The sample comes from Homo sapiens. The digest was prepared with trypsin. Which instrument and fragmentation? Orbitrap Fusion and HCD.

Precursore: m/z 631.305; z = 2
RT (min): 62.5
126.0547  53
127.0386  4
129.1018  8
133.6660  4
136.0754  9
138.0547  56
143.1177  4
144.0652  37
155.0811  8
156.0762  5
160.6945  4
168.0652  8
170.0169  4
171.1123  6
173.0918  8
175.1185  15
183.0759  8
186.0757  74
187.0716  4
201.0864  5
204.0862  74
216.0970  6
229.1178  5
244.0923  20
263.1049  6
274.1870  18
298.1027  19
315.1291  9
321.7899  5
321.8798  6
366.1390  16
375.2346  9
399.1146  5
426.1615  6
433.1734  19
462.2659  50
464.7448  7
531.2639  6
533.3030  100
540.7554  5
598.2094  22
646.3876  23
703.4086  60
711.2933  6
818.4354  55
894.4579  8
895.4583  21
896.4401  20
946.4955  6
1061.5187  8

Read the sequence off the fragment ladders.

Since the precursor at m/z 631.305 has charge 2+, its neutral mass is 1260.595 Da.

In the y series, reading runs from the C-terminus and begins at water plus a proton (19.018):
y1 175.1185: +156.1007 = R
y2 274.1870: +99.0685 = V
y3 375.2346: +101.0476 = T
y4 462.2659: +87.0313 = S
y5 533.3030: +71.0371 = A
y6 646.3876: +113.0846 = L/I
y7 703.4086: +57.0210 = G
y8 818.4354: +115.0268 = D
y9 946.4955: +128.0601 = Q
y10 1061.5187: +115.0232 = D
From the last y ion to the whole peptide (MH+): 200.08 = a gap that could be A + E

Reading, N- to C-terminus: [200.08 Da]DQDGLASTVR (unresolved stretches are given as masses). Read L as L or I.

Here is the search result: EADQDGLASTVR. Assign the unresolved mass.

The gap of 200.08 is EA, calculated 200.080.
The whole peptide comes to 1260.595 Da, against 1260.595 measured.

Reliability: 0.99
Fragment matches:
| m/z | ion |
|---|---|
| 175.1185 | y1 |
| 274.1870 | y2 |
| 375.2346 | y3 |
| 462.2659 | y4 |
| 533.3030 | y5 |
| 646.3876 | y6 |
| 703.4086 | y7 |
| 818.4354 | y8 |
| 946.4955 | y9 |
| 1061.5187 | y10 |
| 531.2639 | y10++ |
| 201.0864 | b2 |
| 464.7448 | y9-H2O++ |
| 183.0759 | b2-H2O |
| 298.1027 | b3-H2O |
| 426.1615 | b4-H2O |
| 598.2094 | b6-H2O |
| 711.2933 | b7-H2O |
| 173.0918 | a2 |
| 143.1177 | internal GL-CO |
| 171.1123 | internal GL |
| 187.0716 | internal AD |
| 216.0970 | internal DQ-CO |
| 244.0923 | internal DQ |
| 315.1291 | internal ADQ |